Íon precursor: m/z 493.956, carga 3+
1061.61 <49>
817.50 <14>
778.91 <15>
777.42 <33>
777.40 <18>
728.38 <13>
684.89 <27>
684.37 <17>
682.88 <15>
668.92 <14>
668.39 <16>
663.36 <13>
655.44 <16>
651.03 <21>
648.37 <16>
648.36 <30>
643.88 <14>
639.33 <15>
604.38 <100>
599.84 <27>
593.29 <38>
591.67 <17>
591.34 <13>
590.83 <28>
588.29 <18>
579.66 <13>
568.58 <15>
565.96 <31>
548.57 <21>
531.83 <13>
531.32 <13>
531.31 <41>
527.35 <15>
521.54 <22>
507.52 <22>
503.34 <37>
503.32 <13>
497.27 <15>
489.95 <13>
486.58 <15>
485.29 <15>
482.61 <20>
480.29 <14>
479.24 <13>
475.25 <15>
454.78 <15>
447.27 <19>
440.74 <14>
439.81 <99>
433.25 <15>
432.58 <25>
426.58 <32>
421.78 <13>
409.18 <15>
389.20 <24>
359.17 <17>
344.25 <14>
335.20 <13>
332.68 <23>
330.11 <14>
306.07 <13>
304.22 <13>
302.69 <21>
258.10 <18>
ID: LAPHPFNVTISKR
ID confidence: 99%
Modifications: none | Monoisotopic mass: 1478.8358 Da | Intensity explained: 36% | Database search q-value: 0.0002 | From protein: Cytochrome P450 2U1 (Cyp2u1, Q9CX98) | Residues: 518-530 | Species: Mus musculus | Neutral mass: 1478.846 Da
Annotation:
1061.61 <49> y9
817.50 <14> y7
778.91 <15> none
777.42 <33> none
777.40 <18> b7
728.38 <13> none
684.89 <27> none
684.37 <17> none
682.88 <15> none
668.92 <14> none
668.39 <16> none
663.36 <13> b6
655.44 <16> none
651.03 <21> none
648.37 <16> none
648.36 <30> y11++
643.88 <14> none
639.33 <15> none
604.38 <100> y5
599.84 <27> y10++
593.29 <38> PHPFN internal
591.67 <17> none
591.34 <13> none
590.83 <28> y10-H2O++
588.29 <18> none
579.66 <13> none
568.58 <15> none
565.96 <31> none
548.57 <21> none
531.83 <13> none
531.32 <13> none
531.31 <41> y9++
527.35 <15> none
521.54 <22> none
507.52 <22> none
503.34 <37> y4
503.32 <13> none
497.27 <15> none
489.95 <13> none
486.58 <15> none
485.29 <15> none
482.61 <20> none
480.29 <14> none
479.24 <13> PHPF internal
475.25 <15> none
454.78 <15> none
447.27 <19> none
440.74 <14> none
439.81 <99> none
433.25 <15> none
432.58 <25> y11+++
426.58 <32> none
421.78 <13> none
409.18 <15> none
389.20 <24> b7++
359.17 <17> PFN internal
344.25 <14> none
335.20 <13> none
332.68 <23> none
330.11 <14> none
306.07 <13> none
304.22 <13> none
302.69 <21> y5++
258.10 <18> none

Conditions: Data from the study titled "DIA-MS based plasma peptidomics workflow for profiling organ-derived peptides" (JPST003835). The origin of the sample is Mus musculus. Sample conditions: material: liver; extract: endogenous peptide extract. The peptides under study were measured in the absence of a protease digestion step. Instrument of acquisition: timsTOF HT.